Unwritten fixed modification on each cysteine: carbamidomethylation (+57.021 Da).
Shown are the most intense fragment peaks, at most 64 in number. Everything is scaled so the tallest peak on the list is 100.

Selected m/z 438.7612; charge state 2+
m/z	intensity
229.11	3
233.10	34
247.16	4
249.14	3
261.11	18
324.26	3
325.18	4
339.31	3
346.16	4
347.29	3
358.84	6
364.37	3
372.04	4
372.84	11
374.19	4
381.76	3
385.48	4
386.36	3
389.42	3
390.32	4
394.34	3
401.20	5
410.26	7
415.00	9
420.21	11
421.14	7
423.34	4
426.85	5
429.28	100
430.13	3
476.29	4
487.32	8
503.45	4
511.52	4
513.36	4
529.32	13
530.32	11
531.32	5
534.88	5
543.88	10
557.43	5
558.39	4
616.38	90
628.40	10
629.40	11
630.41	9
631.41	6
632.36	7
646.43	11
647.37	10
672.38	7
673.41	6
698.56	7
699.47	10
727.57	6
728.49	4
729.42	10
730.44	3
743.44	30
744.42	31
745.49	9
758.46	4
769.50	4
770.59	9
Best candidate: FIEIVQK, 0.95
PTMs: none | Elemental formula: C42H69N9O11 | Calculated mass: 875.5117 Da | Precursor mass error: -4.3 ppm | Intensity explained: 41% | Backbone bonds with an ion: 4 of 6 | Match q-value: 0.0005 | Protein match: D-3-phosphoglycerate dehydrogenase (serA, P35136) | Position in protein: 23-29 | Protein's organism: Bacillus subtilis | Specificity: one end was not made by the enzyme
Labelled peaks: 233.10 (a(2)), 261.11 (b(2)), 374.19 (y(3)), 390.32 (b(3)), 429.28 (parent-H2O++), 487.32 (y(4)), 616.38 (y(5)), 729.42 (y(6))

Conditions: organism=Bacillus subtilis subsp. subtilis str. 168. The sample: strain: 168 trp+; material: cells (intracellular proteins); extract: Arg-C digest; method: LTQ Orbitrap Elite, CID. Fragmentation method: CID. Fragment masses are of low resolution, good to about 0.5 m/z.